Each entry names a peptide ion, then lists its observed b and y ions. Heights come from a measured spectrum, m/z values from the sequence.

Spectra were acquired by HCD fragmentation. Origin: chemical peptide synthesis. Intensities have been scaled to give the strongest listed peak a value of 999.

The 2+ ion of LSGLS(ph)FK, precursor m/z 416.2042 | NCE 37
(147.1128 729) [y1],
(201.1234 789) [b2],
(258.1448 170) [b3],
(294.1812 999) [y2],
(461.1796 40) [y3],
(718.3171 100) [y6]

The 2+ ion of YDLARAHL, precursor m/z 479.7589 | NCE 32
(132.1019 230) [y1],
(269.1608 130) [y2],
(279.0975 400) [b2],
(284.1717 40) [y5^2],
(340.1979 60) [y3],
(340.7137 310) [y6^2],
(392.1816 30) [b3],
(398.2272 140) [y7^2],
(414.2116 140) [b7^2],
(496.2990 140) [y4],
(567.3362 589) [y5],
(619.3198 140) [b5],
(680.4202 929) [y6],
(690.3569 170) [b6],
(795.4471 999) [y7],
(827.4158 210) [b7]

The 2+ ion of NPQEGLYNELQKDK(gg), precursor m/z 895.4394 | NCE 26
(212.1030 50) [b2],
(261.1557 160) [y1],
(340.1616 190) [b3],
(376.1827 190) [y2],
(469.2041 240) [b4],
(504.2776 290) [y3],
(526.2256 70) [b5],
(632.3362 150) [y4],
(639.3097 140) [b6],
(745.4203 140) [y5],
(765.3652 60) [b13^2],
(789.8915 210) [y12^2],
(802.3730 130) [b7],
(838.4179 999) [y13^2],
(874.4629 100) [y6],
(916.4159 40) [b8],
(988.5058 270) [y7],
(1045.4585 90) [b9],
(1151.5691 350) [y8],
(1158.5426 80) [b10],
(1264.6532 70) [y9],
(1286.6012 90) [b11],
(1321.6747 430) [y10],
(1414.6962 40) [b12],
(1450.7173 220) [y11],
(1529.7230 80) [b13],
(1578.7759 30) [y12]

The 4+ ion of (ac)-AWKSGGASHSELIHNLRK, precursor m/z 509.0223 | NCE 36
(147.1128 90) [y1],
(265.6741 60) [y4^2],
(300.1343 100) [b2],
(303.2139 80) [y2],
(334.2036 549) [y5^2],
(390.7456 80) [y6^2],
(416.2387 120) [y10^3],
(416.2980 300) [y3],
(445.2494 50) [y11^3],
(447.2876 80) [y7^2],
(462.7198 50) [b9^2],
(487.9355 80) [y13^3],
(506.2358 80) [b10^2],
(506.9427 140) [y14^3],
(511.8089 50) [y8^2],
(515.2612 50) [b4],
(530.3409 999) [y4],
(535.9534 240) [y15^3],
(555.3250 370) [y9^2],
(570.7571 310) [b11^2],
(578.6517 40) [y16^3],
(623.8544 150) [y10^2],
(627.2991 110) [b12^2],
(629.3042 40) [b6],
(667.3998 959) [y5],
(700.3413 50) [b7],
(731.3997 100) [y13^2],
(759.9104 120) [y14^2],
(780.4839 250) [y6],
(787.3734 50) [b8],
(803.4265 140) [y15^2],
(893.5679 110) [y7],
(1022.6105 80) [y8],
(1109.6426 150) [y9]

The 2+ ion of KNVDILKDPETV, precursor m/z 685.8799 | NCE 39
(118.0863 333) [y1],
(219.1339 999) [y2],
(243.1452 541) [b2],
(342.2136 625) [b3],
(348.1765 83) [y3],
(445.2293 916) [y4],
(457.2405 791) [b4],
(463.7689 125) [b8^2],
(512.2953 83) [b9^2],
(560.2562 167) [y5],
(570.3246 666) [b5],
(576.8166 83) [b10^2],
(683.4086 375) [b6],
(688.3512 375) [y6],
(801.4352 167) [y7],
(811.5036 83) [b7],
(914.5193 42) [y8],
(926.5306 250) [b8],
(1029.5463 83) [y9]

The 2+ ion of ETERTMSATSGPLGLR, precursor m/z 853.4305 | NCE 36
(175.1190 999) [y1],
(231.0975 111) [b2],
(516.2413 222) [b4],
(612.3828 222) [y6],
(673.8641 555) [y13^2],
(699.4148 222) [y7],
(788.9092 666) [y15^2],
(800.4625 444) [y8],
(871.4996 555) [y9],
(958.5316 999) [y10],
(1089.5721 555) [y11],
(1151.4998 666) [b11],
(1190.6198 777) [y12]

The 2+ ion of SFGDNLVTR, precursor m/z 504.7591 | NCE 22
(175.1190 30) [y1],
(235.1077 310) [b2],
(276.1666 80) [y2],
(292.1292 40) [b3],
(375.2350 110) [y3],
(387.7089 10) [y7^2],
(407.1561 30) [b4],
(461.2431 110) [y8^2],
(488.3191 40) [y4],
(602.3621 80) [y5],
(634.2831 20) [b6],
(717.3890 70) [y6],
(733.3515 10) [b7],
(774.4105 999) [y7]

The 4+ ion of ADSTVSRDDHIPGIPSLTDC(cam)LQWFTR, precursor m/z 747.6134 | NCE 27
(175.1190 140) [y1],
(187.0713 20) [b2],
(276.1666 300) [y2],
(305.1608 40) [y4^2],
(369.1901 50) [y5^2],
(423.2350 470) [y3],
(425.7321 20) [y6^2],
(505.7475 60) [y7^2],
(521.2584 10) [b15^3],
(542.7363 320) [b10^2],
(550.2690 20) [b16^3],
(563.2609 20) [y8^2],
(599.2784 390) [b11^2],
(609.3143 999) [y4],
(613.7848 50) [y9^2],
(621.6463 90) [b18^3],
(647.8047 20) [b12^2],
(659.9886 40) [b19^3],
(670.3268 20) [y10^2],
(676.3155 150) [b13^2],
(713.3322 10) [b20^3],
(719.3580 160) [y18^3],
(732.8575 999) [b14^2],
(737.3729 899) [y5],
(762.3692 60) [y12^2],
(818.9113 10) [y13^2],
(824.8999 380) [b16^2],
(832.3795 30) [b8],
(850.4570 310) [y6],
(855.7394 30) [b23^3],
(881.4420 340) [b17^2],
(895.9484 40) [y15^2],
(931.9658 110) [b18^2],
(947.4065 40) [b9],
(989.4792 240) [b19^2],
(1010.4877 230) [y7],
(1069.4946 240) [b20^2],
(1084.4653 80) [b10],
(1125.5146 230) [y8],
(1126.0366 70) [b21^2],
(1190.0659 170) [b22^2],
(1197.5494 420) [b11],
(1226.5623 150) [y9],
(1426.6783 10) [y11],
(1464.7078 100) [b14]

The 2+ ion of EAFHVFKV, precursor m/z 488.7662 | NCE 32
(118.0863 568) [y1],
(201.0870 509) [b2],
(246.1812 803) [y2],
(315.1921 509) [y5^2],
(348.1554 39) [b3],
(388.7263 372) [y6^2],
(393.2496 588) [y3],
(424.2449 176) [y7^2],
(430.2267 764) [b7^2],
(485.2143 960) [b4],
(492.3181 431) [y4],
(584.2827 999) [b5],
(629.3770 470) [y5],
(731.3511 411) [b6],
(776.4454 274) [y6],
(847.4825 78) [y7],
(859.4461 353) [b7]